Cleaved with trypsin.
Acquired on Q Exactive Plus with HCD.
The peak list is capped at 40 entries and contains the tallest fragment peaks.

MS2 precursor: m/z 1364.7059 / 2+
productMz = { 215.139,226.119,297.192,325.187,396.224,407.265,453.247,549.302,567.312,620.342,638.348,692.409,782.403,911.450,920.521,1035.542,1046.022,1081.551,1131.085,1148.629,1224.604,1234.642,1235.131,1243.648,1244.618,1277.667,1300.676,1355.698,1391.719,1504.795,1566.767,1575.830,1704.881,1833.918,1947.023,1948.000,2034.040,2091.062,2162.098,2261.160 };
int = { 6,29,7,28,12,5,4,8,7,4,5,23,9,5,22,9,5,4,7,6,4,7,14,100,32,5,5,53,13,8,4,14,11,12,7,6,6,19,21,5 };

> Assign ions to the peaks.
407.27: y3 +FLK, 692.41: y5 +RE, 920.52: y7 +LD, 1035.54: y8 +D, 1148.63: y9 +L, 1277.67: y10 +E, 1391.72: y11 +N, 1504.80: y12 +L, 1575.83: y13 +A, 1704.88: y14 +E, 1833.92: y15 +E, 1947.02: y16 +L, 2034.04: y17 +S, 2091.06: y18 +G, 1046.02: y18²⁺, 2162.10: y19 +A, 1081.55: y19²⁺, 2261.16: y20 +V, 1131.09: y20²⁺, 1243.65: y22²⁺ +PQ, 567.31: b5, 638.35: b6 +A, 782.40: b8 +GS, 1224.60: b12, 1234.64: y22-H2O²⁺, 549.30: b5-H2O, 620.34: b6-H2O, 215.14: a2, 1355.70: prec-H2O²⁺, 226.12: int PQ, 325.19: int PQV, 396.22: int PQVA, 453.25: int PQVAG

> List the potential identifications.
- EIPQVAGSLEEALNELDLDREFLK (0.99)

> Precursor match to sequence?
By calculation the m/z is 1364.7056, which means an error of +0.2 ppm.

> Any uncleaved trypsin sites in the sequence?
After R20; 1 in total.

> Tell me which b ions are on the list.
b5, b6, b8 and b12.

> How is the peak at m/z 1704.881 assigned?
You are looking at y14 at m/z 1704.881, which corresponds to the last 14 residues (EALNELDLDREFLK), charge 1+.